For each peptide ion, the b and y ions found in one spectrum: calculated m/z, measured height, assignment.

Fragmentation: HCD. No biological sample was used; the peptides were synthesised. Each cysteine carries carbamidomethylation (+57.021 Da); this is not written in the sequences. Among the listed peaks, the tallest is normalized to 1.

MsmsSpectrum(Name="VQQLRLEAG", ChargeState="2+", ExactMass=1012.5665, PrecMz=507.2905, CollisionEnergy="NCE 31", peakList=[(147.076,0.110,"y2"),(228.134,0.440,"b2"),(313.193,0.030,"b5 2+"),(356.193,0.070,"b3"),(369.735,0.010,"b6 2+"),(434.256,0.070,"b7 2+"),(457.756,0.040,"y8 2+"),(469.277,0.020,"b4"),(545.304,0.130,"y5"),(625.378,0.070,"b5"),(658.388,0.240,"y6"),(738.462,0.040,"b6"),(786.447,1.000,"y7"),(867.505,0.130,"b7"),(914.505,0.090,"y8")])

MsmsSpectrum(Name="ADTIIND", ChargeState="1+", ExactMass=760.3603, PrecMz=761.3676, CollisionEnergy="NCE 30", peakList=[(187.071,0.040,"b2"),(248.088,0.140,"y2"),(288.119,0.520,"b3"),(361.172,0.290,"y3"),(401.203,1.000,"b4"),(514.287,0.360,"b5"),(628.330,0.060,"b6")])

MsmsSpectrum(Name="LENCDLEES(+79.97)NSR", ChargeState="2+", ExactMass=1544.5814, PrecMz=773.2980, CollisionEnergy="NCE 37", peakList=[(175.119,0.530,"y1"),(243.134,1.000,"b2"),(262.151,0.250,"y2"),(357.177,0.300,"b3"),(376.194,0.400,"y3"),(543.192,0.200,"y4"),(632.234,0.140,"b5"),(914.362,0.340,"y7"),(1029.388,0.190,"y8")])

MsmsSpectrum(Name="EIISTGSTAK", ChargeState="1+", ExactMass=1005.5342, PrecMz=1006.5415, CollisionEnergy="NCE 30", peakList=[(243.134,0.750,"b2"),(319.198,0.130,"y3"),(356.218,0.350,"b3"),(406.230,0.250,"y4"),(443.250,0.110,"b4"),(463.251,0.750,"y5"),(564.299,0.500,"y6"),(601.319,0.090,"b6"),(651.331,1.000,"y7"),(688.351,0.170,"b7"),(764.415,0.460,"y8"),(877.499,0.110,"y9")])

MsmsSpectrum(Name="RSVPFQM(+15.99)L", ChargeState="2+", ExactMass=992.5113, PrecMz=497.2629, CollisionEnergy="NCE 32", peakList=[(132.102,0.150,"y1"),(220.634,0.340,"b4 2+"),(244.140,0.080,"b2"),(279.137,0.350,"y2"),(294.169,0.100,"b5 2+"),(343.209,1.000,"b3"),(358.198,0.120,"b6 2+"),(407.196,0.040,"y3"),(431.716,0.120,"b7 2+"),(440.262,0.080,"b4"),(554.264,0.010,"y4"),(587.330,0.910,"b5"),(651.317,0.090,"y5"),(715.389,0.960,"b6"),(862.424,0.240,"b7")])

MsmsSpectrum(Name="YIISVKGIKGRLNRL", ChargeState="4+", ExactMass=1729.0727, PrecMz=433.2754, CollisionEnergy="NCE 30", peakList=[(277.155,0.080,"b2"),(385.588,0.110,"y10 3+"),(418.610,0.070,"y11 3+"),(428.777,0.030,"y7 2+"),(447.621,0.540,"y12 3+"),(485.319,1.000,"y8 2+"),(513.830,0.400,"y9 2+"),(515.330,0.020,"y4"),(523.010,0.190,"y14 3+"),(577.878,0.380,"y10 2+"),(627.412,0.210,"y11 2+"),(670.928,0.520,"y12 2+"),(671.431,0.390,"y5"),(727.470,0.060,"y13 2+"),(728.453,0.020,"y6")])

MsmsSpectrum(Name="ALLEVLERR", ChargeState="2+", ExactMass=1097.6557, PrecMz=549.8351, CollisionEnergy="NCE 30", peakList=[(175.119,0.630,"y1"),(185.128,1.000,"b2"),(298.213,0.240,"b3"),(331.220,0.880,"y2"),(336.711,0.360,"y5 2+"),(401.233,0.090,"y6 2+"),(427.255,0.310,"b4"),(457.775,0.360,"y7 2+"),(460.263,0.070,"y3"),(514.317,0.180,"y8 2+"),(526.324,0.160,"b5"),(573.347,0.120,"y4"),(639.408,0.110,"b6"),(672.415,0.130,"y5"),(768.450,0.130,"b7"),(801.458,0.130,"y6"),(914.542,0.100,"y7"),(924.551,0.260,"b8")])

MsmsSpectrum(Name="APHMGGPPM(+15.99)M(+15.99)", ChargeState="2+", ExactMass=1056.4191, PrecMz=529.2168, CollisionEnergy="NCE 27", peakList=[(166.053,1.000,"y1"),(169.097,0.033,"b2"),(306.156,0.141,"b3"),(313.089,0.315,"y2"),(324.650,0.163,"b7 2+"),(373.176,0.359,"b8 2+"),(410.141,0.457,"y3"),(437.197,0.141,"b4"),(445.172,0.087,"y8 2+"),(446.694,0.359,"b9 2+"),(493.698,0.098,"y9 2+"),(494.218,0.120,"b5"),(507.194,0.348,"y4"),(551.240,0.293,"b6"),(564.216,0.087,"y5"),(621.237,0.098,"y6"),(648.292,0.304,"b7"),(745.345,0.163,"b8"),(752.278,0.054,"y7"),(889.336,0.033,"y8"),(892.380,0.533,"b9")])

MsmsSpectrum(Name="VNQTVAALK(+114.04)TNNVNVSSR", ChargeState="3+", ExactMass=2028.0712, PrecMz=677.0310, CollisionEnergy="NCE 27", peakList=[(175.119,0.050,"y1"),(214.119,0.460,"b2"),(262.151,0.100,"y2"),(342.177,0.300,"b3"),(349.183,0.560,"y3"),(443.225,0.210,"b4"),(448.251,0.250,"y4"),(495.752,0.030,"y9 2+"),(542.293,0.110,"b5"),(562.294,1.000,"y5"),(613.330,0.050,"b6"),(616.821,0.480,"y10 2+"),(661.363,0.350,"y6"),(673.363,0.470,"y11 2+"),(684.367,0.050,"b7"),(708.881,0.450,"y12 2+"),(744.400,0.870,"y13 2+"),(775.406,0.400,"y7"),(793.934,0.510,"y14 2+"),(797.452,0.040,"b8"),(844.458,0.510,"y15 2+"),(884.471,0.020,"b16 2+"),(889.449,0.480,"y8"),(908.487,0.260,"y16 2+"),(965.509,0.130,"y17 2+"),(990.496,1.000,"y9"),(1140.637,0.040,"b10"),(1232.634,0.300,"y10"),(1345.718,0.110,"y11"),(1416.755,0.090,"y12"),(1487.792,0.060,"y13")])

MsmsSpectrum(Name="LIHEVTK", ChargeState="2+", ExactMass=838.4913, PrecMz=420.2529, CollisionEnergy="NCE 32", peakList=[(147.113,0.270,"y1"),(227.175,0.070,"b2"),(248.160,0.200,"y2"),(307.169,0.890,"y5 2+"),(347.229,0.300,"y3"),(363.711,0.210,"y6 2+"),(364.234,0.170,"b3"),(476.271,0.340,"y4"),(493.277,0.160,"b4"),(592.345,0.050,"b5"),(613.330,1.000,"y5"),(726.414,0.190,"y6")])

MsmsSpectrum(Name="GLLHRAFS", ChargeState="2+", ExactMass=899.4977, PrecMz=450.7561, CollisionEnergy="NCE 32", peakList=[(106.050,0.040,"y1"),(171.113,0.170,"b2"),(253.118,0.040,"y2"),(289.182,0.100,"b5 2+"),(309.161,0.460,"y5 2+"),(324.701,0.110,"b6 2+"),(365.703,0.280,"y6 2+"),(398.235,0.050,"b7 2+"),(421.256,0.020,"b4"),(422.245,0.030,"y7 2+"),(480.257,0.290,"y4"),(577.357,0.040,"b5"),(617.315,1.000,"y5"),(648.394,0.050,"b6"),(730.399,0.670,"y6"),(795.462,0.010,"b7")])

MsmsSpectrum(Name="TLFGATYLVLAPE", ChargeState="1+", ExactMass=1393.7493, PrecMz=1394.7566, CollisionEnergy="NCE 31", peakList=[(245.113,0.370,"y2"),(490.266,0.426,"b5"),(591.314,0.574,"b6"),(754.377,0.704,"b7"),(867.461,1.000,"b8"),(966.529,0.907,"b9")])